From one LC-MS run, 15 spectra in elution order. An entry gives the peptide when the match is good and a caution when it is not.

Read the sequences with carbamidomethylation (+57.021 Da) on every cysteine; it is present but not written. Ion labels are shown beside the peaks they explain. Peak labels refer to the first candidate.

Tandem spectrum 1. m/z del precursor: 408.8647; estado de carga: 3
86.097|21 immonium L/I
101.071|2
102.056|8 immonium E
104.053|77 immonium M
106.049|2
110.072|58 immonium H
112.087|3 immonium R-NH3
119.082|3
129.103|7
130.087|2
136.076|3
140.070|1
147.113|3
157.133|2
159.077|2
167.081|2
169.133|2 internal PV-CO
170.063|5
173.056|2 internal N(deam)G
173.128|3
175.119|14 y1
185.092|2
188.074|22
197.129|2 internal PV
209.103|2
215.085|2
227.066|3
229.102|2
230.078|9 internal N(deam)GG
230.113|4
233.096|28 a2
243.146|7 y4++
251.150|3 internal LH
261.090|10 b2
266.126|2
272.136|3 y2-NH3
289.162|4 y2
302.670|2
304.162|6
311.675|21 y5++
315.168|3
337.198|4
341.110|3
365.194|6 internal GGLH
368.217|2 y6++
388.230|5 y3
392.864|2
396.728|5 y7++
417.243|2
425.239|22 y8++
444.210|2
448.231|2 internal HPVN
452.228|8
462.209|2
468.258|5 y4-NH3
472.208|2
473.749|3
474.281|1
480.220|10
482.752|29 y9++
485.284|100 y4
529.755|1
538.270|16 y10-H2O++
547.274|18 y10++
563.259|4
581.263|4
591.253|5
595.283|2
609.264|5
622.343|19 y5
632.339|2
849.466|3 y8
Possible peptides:
1) MEN(deam)GGLHPVNR 30%

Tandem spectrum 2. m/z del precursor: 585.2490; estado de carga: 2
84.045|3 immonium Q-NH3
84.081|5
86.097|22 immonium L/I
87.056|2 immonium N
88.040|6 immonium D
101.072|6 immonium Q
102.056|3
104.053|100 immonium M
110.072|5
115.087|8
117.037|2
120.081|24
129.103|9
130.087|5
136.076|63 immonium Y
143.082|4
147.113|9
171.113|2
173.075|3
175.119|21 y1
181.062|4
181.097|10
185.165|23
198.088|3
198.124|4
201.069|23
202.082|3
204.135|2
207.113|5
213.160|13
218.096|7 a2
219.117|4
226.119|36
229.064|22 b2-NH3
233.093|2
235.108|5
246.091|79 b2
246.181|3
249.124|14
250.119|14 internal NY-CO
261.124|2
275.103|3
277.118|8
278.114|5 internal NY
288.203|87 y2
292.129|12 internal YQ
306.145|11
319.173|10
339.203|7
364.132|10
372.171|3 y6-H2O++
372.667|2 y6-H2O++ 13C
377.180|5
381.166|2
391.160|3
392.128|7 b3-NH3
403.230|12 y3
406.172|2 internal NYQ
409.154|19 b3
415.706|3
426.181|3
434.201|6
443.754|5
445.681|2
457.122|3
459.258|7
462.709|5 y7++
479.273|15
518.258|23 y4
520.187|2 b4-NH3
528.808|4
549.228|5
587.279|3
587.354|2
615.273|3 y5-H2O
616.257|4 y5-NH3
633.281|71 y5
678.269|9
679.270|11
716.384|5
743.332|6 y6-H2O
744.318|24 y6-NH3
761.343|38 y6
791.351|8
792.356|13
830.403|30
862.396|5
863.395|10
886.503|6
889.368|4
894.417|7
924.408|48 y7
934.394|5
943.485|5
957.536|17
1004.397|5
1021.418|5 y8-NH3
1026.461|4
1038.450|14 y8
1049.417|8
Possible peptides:
1) MNYQN(deam)DDIR 90%
Mods: deamidation on N5

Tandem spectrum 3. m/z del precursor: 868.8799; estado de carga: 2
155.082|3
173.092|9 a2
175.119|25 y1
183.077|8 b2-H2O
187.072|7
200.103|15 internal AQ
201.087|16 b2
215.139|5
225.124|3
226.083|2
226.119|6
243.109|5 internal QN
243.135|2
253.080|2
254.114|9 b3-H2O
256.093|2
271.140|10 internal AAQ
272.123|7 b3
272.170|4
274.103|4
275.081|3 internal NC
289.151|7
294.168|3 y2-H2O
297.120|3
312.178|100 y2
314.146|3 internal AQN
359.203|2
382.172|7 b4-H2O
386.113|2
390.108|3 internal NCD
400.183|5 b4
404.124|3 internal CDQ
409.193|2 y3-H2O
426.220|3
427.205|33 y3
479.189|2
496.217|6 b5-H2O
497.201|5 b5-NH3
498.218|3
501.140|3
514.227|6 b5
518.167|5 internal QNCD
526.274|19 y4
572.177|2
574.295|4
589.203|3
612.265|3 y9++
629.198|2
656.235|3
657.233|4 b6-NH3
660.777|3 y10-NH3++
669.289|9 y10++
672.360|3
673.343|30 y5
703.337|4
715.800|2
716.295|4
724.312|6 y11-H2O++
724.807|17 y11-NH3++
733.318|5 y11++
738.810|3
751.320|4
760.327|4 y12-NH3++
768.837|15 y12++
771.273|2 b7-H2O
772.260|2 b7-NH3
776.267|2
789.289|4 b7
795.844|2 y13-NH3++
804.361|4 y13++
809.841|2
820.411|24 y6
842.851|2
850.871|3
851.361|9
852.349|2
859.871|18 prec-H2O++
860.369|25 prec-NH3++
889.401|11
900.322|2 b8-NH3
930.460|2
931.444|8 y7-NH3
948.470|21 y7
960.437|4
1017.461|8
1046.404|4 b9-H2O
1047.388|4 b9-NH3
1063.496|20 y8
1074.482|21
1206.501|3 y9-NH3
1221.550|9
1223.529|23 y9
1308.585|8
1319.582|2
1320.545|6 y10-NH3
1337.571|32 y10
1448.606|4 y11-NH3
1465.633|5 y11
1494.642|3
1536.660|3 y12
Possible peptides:
1) EAAQNCDQFFVN(deam)HR 99%
Mods: deamidation on N12

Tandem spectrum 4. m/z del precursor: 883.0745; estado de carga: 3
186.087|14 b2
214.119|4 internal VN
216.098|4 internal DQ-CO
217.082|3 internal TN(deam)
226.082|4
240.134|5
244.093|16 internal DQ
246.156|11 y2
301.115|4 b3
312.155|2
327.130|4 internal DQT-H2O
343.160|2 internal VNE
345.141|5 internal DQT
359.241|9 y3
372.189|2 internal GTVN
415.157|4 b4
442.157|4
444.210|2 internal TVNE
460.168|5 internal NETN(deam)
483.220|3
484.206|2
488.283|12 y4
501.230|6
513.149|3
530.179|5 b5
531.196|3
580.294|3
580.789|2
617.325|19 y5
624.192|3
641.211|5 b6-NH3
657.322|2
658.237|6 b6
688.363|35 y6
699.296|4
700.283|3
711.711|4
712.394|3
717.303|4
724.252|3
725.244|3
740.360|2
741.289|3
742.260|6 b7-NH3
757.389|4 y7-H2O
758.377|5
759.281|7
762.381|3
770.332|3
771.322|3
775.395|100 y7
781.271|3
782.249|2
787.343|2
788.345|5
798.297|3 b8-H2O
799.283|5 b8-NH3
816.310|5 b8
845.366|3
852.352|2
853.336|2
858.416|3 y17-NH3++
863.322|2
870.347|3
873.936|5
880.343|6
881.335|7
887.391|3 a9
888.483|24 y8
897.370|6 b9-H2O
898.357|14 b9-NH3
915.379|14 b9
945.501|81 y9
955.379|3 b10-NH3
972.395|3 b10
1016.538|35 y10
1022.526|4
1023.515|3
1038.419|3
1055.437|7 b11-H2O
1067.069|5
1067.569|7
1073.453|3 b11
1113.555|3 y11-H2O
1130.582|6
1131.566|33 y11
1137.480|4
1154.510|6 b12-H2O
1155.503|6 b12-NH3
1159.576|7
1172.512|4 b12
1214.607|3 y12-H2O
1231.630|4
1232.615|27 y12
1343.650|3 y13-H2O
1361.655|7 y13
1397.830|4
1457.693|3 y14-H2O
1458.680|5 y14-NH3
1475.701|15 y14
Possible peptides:
1) NADNDQTGVGTVNETN(deam)AGLSAEELAR 90%
Mods: deamidation on N16

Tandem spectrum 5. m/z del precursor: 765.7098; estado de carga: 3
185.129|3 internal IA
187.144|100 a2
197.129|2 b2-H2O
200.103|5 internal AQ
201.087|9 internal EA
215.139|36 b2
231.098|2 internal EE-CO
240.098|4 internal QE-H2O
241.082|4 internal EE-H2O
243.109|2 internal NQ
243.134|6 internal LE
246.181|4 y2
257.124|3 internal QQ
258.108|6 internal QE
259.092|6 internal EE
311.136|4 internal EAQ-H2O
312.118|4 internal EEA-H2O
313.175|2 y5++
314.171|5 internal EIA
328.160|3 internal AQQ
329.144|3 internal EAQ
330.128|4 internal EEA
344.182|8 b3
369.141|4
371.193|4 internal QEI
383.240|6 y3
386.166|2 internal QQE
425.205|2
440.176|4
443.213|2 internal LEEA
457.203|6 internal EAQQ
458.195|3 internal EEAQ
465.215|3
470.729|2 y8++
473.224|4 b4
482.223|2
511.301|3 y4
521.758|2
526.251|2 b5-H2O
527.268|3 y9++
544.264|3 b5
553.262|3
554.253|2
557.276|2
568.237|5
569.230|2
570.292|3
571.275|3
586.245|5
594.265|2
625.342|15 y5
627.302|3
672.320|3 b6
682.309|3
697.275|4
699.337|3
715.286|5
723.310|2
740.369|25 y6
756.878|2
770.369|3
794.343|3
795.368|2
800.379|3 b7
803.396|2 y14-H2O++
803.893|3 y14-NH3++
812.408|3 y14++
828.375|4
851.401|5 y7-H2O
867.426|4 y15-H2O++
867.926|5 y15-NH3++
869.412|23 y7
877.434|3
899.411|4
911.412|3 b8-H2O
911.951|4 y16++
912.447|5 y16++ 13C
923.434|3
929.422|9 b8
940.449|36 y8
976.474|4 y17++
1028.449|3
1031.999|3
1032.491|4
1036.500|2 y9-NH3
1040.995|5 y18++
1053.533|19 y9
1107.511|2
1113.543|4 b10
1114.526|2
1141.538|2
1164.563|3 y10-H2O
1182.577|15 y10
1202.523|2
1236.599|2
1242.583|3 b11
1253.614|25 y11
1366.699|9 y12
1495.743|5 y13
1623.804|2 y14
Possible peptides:
1) TLEEAQQEIAELAEN(deam)NQHVK 98%
Mods: deamidation on N15

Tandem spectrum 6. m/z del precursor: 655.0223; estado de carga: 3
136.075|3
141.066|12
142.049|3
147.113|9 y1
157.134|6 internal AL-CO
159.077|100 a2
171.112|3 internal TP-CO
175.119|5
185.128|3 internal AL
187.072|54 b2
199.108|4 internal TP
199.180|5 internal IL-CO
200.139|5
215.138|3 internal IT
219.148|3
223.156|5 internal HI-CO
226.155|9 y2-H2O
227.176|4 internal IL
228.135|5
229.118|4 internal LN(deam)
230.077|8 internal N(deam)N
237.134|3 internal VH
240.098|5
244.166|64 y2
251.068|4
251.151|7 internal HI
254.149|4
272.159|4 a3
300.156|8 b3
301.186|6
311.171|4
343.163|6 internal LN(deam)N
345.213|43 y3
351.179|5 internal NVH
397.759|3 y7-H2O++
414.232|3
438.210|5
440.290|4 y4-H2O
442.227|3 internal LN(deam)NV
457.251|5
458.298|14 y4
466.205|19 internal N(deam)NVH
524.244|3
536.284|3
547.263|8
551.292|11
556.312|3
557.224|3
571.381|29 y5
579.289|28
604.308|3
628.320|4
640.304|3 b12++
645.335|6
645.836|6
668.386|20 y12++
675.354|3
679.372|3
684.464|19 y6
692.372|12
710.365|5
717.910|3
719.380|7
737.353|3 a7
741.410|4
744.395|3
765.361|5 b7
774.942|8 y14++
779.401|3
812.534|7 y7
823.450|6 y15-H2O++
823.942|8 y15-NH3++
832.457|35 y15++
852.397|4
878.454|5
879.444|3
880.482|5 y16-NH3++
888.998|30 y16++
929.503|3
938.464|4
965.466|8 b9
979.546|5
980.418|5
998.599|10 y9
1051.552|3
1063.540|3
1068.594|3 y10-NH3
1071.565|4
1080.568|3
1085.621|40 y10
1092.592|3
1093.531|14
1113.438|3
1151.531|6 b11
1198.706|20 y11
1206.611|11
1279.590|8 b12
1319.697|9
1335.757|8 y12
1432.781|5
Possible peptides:
1) DALN(deam)NVHISGEQILITPK 90%
2) DALNN(deam)VHISGEQILITPK 10%
The fragments leave the site open.
Mods: deamidation on N4

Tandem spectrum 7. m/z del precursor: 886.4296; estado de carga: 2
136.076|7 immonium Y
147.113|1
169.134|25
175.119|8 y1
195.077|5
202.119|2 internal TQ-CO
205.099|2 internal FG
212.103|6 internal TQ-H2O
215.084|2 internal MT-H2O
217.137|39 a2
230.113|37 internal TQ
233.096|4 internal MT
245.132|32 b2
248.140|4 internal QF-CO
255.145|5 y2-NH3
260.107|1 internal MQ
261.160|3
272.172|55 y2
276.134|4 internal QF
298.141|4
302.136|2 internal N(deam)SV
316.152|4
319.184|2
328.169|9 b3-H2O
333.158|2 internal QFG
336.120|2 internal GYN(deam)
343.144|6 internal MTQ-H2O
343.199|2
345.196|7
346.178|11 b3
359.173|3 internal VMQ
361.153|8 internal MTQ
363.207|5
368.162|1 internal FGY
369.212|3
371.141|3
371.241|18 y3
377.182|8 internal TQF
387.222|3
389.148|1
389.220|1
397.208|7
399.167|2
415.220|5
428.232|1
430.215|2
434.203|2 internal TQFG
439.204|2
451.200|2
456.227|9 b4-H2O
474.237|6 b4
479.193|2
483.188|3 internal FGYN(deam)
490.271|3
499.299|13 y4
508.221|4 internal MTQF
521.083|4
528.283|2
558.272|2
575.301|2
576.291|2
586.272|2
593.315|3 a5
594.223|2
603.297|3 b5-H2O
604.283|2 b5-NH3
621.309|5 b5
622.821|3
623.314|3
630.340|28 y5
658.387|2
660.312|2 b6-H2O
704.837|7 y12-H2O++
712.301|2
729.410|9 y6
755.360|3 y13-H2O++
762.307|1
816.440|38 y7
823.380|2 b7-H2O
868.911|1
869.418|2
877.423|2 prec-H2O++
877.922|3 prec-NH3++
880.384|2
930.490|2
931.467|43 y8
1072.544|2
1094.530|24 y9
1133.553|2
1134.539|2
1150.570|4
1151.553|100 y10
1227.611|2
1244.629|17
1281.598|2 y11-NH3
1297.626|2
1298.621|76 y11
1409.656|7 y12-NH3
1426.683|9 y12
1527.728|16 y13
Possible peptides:
1) LMTQFGYN(deam)SVMQVPR 99%
Mods: deamidation on N8

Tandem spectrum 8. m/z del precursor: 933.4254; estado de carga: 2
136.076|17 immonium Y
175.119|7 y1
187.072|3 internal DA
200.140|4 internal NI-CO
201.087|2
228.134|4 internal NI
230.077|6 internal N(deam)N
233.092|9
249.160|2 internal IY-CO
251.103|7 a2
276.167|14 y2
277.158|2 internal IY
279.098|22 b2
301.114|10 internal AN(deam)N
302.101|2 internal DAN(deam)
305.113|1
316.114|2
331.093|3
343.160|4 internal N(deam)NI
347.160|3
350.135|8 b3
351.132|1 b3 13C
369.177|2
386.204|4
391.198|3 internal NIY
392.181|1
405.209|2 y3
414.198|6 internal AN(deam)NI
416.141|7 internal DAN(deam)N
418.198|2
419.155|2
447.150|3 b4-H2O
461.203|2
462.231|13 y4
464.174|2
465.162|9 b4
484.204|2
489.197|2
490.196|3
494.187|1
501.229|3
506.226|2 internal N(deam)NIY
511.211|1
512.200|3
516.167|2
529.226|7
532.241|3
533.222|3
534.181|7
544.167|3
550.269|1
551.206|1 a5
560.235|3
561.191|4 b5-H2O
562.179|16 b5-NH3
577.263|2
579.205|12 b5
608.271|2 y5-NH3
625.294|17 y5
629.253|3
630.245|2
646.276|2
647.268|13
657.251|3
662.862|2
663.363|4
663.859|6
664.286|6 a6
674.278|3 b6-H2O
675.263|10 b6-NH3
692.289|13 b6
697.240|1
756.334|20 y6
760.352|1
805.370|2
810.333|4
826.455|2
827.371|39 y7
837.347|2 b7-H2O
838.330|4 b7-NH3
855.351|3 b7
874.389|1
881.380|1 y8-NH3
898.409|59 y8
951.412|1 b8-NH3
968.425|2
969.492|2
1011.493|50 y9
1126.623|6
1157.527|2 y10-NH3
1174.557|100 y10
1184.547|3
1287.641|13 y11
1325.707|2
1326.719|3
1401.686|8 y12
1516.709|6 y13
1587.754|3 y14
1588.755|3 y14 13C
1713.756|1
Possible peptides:
1) YDAN(deam)NIYLAAMYGETR 98%
Mods: deamidation on N4

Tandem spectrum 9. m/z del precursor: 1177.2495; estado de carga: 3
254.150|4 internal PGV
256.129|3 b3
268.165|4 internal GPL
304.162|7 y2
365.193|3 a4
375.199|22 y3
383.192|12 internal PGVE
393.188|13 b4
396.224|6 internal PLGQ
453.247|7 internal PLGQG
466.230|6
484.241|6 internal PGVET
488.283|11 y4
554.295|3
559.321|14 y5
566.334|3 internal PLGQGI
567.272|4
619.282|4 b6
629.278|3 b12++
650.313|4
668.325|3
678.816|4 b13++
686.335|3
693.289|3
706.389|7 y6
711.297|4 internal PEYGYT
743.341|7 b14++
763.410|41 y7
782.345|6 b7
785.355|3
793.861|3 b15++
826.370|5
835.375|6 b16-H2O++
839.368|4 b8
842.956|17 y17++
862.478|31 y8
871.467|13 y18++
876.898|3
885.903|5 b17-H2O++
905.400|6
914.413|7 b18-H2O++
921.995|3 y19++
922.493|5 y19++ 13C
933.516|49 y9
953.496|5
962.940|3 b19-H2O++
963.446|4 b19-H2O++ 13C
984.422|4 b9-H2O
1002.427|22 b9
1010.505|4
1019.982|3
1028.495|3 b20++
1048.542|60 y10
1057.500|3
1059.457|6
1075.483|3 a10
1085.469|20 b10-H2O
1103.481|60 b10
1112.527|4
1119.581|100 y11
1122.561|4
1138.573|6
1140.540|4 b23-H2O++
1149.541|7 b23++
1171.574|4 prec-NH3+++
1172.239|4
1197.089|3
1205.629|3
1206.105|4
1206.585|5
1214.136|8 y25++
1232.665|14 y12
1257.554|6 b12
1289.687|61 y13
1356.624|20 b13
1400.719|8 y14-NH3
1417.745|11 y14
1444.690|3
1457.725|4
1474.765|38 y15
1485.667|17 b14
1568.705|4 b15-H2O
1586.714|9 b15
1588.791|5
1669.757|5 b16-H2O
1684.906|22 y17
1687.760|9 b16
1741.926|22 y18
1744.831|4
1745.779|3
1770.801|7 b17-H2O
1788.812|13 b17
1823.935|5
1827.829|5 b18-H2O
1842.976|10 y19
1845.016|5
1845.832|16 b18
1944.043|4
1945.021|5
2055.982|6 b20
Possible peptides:
1) TPGHPEYGYTPGVETTTGPLGQGIAN(deam)AVGFAIAER 99%
Mods: deamidation on N26

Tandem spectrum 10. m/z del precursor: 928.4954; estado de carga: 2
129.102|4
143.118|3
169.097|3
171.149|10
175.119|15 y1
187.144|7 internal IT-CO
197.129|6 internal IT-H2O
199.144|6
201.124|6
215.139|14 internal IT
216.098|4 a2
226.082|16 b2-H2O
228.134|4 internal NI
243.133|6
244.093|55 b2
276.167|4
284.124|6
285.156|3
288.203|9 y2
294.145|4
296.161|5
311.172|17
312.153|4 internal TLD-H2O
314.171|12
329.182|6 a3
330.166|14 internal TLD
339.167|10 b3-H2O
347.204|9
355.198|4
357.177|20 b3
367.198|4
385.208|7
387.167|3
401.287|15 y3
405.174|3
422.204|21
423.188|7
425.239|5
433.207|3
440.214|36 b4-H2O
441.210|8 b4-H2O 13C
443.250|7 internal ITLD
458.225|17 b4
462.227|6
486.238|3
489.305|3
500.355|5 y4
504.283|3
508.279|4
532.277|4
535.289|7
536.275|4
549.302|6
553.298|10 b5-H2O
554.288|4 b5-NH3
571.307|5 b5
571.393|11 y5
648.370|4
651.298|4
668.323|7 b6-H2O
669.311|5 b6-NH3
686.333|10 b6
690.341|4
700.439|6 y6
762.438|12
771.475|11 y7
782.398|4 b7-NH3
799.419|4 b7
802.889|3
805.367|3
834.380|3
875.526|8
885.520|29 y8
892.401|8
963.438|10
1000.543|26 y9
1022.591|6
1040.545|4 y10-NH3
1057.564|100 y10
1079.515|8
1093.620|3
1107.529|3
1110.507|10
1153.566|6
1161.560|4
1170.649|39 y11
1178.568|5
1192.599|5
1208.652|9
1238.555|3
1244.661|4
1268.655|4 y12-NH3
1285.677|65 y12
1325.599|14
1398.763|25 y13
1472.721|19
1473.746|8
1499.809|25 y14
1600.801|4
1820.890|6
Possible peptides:
1) ENITLDLGN(deam)NAEAVILR 98%
Mods: deamidation on N9

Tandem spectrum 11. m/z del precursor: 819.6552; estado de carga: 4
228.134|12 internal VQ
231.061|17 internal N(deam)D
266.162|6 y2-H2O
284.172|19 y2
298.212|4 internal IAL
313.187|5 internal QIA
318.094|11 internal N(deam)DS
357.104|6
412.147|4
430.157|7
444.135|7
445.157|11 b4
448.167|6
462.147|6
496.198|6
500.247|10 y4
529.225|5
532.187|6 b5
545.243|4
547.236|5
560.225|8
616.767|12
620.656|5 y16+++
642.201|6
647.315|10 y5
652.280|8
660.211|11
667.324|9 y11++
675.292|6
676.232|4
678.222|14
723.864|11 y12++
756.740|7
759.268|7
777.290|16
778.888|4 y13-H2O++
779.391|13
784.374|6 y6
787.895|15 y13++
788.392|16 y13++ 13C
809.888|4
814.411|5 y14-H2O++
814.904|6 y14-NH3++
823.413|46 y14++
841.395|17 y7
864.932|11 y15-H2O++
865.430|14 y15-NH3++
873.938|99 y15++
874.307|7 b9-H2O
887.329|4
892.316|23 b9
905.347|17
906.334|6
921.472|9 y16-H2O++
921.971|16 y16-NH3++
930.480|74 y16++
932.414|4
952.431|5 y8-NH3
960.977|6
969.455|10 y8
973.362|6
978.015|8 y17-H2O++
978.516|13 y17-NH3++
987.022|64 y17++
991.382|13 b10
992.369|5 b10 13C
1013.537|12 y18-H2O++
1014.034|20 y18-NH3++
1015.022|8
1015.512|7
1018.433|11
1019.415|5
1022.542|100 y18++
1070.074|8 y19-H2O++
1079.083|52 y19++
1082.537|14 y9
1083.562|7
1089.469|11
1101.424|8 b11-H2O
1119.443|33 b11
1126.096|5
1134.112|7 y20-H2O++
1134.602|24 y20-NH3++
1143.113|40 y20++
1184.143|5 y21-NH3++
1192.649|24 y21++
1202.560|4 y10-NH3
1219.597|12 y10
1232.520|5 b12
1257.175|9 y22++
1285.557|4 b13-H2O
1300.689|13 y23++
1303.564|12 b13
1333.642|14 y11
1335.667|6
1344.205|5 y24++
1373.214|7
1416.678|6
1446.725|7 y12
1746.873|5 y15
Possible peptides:
1) DVN(deam)DSGSSEVQIALLTAQINHLQGHFSEHK 98%
Mods: deamidation on N3

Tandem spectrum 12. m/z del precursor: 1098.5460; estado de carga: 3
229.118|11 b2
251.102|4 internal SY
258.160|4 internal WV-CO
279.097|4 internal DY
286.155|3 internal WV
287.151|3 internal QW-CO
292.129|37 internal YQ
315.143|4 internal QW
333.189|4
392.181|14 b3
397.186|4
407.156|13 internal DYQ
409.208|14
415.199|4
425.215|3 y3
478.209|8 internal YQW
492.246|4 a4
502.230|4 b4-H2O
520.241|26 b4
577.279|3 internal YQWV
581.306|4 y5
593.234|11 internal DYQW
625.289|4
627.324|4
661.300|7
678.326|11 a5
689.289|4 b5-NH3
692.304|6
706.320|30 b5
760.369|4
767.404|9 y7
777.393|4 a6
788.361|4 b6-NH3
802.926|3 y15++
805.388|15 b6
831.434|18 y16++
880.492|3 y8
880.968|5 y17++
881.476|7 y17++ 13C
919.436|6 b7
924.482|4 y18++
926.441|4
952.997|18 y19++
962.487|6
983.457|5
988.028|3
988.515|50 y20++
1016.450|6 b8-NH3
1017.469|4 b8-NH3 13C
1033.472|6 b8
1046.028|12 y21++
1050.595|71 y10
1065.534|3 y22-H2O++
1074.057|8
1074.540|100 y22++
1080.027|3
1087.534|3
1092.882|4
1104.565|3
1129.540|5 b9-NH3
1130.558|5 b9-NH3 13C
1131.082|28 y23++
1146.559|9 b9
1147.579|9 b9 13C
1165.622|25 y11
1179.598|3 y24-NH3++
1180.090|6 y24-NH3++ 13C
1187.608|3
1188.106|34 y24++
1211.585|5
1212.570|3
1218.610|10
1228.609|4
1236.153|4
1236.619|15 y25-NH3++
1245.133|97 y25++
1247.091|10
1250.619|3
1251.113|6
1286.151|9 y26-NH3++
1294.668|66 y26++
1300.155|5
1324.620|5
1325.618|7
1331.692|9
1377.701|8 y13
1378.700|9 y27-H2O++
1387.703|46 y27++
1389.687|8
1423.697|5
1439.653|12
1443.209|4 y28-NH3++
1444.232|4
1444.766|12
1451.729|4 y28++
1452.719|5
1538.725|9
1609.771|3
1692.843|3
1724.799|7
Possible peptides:
1) LDYQWVNNIGDAGSVGARPDN(deam)GLLSVGVSYR 90%
Mods: deamidation on N21

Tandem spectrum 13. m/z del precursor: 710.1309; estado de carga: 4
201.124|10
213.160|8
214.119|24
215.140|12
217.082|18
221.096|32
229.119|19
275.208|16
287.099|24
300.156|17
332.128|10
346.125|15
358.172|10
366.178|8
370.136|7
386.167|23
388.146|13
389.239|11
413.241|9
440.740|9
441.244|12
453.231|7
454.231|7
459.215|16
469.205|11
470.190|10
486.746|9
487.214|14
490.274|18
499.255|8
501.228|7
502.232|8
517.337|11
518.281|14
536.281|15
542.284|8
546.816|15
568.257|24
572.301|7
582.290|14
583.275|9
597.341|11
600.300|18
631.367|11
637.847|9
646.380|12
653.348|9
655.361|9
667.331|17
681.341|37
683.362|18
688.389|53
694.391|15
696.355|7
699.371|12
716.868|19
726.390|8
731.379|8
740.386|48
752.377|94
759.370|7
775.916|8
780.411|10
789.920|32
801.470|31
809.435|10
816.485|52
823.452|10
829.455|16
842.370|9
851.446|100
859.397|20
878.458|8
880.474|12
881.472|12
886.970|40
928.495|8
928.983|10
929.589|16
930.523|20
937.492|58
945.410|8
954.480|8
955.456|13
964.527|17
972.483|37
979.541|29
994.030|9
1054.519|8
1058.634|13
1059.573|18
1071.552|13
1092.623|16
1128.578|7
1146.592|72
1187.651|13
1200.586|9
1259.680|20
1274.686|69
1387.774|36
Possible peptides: unknown

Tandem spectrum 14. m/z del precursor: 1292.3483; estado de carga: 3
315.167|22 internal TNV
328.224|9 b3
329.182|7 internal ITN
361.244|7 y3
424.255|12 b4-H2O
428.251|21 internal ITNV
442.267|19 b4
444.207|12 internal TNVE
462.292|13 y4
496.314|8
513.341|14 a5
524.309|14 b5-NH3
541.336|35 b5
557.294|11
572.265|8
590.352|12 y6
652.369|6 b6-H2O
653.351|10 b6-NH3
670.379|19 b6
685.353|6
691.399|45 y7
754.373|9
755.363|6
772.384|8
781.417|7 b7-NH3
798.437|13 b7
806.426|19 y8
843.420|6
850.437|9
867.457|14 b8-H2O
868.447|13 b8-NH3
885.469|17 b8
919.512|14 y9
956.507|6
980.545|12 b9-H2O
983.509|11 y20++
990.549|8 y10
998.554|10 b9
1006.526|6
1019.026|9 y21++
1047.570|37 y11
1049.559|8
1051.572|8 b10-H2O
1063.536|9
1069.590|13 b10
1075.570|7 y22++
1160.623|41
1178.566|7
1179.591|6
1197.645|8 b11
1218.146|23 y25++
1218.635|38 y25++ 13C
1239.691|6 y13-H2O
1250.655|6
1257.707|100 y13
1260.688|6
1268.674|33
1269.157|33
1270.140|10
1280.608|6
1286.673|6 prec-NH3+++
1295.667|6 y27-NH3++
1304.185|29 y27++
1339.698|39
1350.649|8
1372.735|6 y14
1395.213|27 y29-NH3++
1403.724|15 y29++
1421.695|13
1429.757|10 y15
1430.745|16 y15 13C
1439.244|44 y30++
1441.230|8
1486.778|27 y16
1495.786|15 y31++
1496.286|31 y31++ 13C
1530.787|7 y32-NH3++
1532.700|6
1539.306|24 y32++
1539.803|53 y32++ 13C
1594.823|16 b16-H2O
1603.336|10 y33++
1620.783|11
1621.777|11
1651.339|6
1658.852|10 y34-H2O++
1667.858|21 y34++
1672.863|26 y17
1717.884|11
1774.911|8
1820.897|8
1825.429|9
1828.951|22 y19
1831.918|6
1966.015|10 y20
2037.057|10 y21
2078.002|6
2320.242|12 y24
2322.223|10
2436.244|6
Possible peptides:
1) LITNVEQSLAQAATN(deam)GLIAHGVWGGDPIGALDTGATLTK 90%
Mods: deamidation on N15

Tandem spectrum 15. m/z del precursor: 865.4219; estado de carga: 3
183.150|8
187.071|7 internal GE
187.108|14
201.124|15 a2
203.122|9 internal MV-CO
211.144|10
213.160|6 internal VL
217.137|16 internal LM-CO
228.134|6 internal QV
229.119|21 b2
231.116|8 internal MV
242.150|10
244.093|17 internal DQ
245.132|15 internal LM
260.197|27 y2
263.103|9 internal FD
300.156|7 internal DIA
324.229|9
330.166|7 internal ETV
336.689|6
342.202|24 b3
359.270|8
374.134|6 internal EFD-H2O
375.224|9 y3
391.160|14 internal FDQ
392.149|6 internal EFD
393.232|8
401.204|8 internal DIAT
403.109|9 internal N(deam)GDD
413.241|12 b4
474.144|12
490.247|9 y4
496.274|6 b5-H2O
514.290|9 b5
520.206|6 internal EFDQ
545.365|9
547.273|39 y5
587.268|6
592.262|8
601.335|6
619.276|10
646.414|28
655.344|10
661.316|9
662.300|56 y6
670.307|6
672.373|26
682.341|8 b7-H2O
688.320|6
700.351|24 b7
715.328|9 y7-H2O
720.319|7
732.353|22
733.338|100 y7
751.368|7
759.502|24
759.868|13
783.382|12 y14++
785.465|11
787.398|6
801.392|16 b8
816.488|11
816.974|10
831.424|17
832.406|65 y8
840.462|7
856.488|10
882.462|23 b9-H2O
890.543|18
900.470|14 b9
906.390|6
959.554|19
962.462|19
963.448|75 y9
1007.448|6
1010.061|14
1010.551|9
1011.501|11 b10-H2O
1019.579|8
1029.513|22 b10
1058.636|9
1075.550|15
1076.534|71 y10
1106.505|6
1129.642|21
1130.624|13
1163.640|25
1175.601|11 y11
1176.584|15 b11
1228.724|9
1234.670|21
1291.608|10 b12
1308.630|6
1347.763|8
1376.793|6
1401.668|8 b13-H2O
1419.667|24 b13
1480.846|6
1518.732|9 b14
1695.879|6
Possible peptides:
1) LDIATGETVEFDQVLMVAN(deam)GDDIK 98%
Mods: deamidation on N19

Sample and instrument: The sample was sourced from Photorhabdus laumondii. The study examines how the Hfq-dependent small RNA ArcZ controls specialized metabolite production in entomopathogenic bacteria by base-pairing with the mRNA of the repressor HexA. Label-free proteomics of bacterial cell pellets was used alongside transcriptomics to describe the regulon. Proteins were cut into peptides with trypsin. Source instrument: Q Exactive.